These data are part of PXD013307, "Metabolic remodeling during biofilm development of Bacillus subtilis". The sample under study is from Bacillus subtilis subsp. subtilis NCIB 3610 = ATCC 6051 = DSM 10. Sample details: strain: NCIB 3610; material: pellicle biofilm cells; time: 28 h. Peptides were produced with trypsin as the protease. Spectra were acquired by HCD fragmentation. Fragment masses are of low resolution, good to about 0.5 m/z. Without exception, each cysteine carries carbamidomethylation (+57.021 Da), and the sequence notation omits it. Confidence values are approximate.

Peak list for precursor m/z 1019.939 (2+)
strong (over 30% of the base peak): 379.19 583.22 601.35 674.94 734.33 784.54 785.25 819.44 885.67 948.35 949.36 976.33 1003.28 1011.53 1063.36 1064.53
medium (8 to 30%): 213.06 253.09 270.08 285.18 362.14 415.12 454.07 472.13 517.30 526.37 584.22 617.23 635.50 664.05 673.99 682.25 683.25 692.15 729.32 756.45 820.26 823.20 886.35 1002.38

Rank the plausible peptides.
GPDSDGYFHDEHVGFGFR (confidence 0.99)

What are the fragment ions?
y3 +GFR at 379.19 | y4 +F at 526.37 | y5 +G at 583.22 | y6 +V at 682.25 | y7 +H at 819.44 | y8 +E at 948.35 | y9 +D at 1063.36 | y13 2+ at 784.54 | y15 2+ +SD at 885.67 | b3 +GPD at 270.08 | b5 +SD at 472.13 | b7 +GY at 692.15 | b9 +FH at 976.33 | y3-NH3 at 362.14 | b5-H2O at 454.07 | y5 13C at 584.22

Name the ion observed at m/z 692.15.
It is b7 at m/z 692.15: the first 7 residues (GPDSDGY), charge 1+.

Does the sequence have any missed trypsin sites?
The peptide contains none.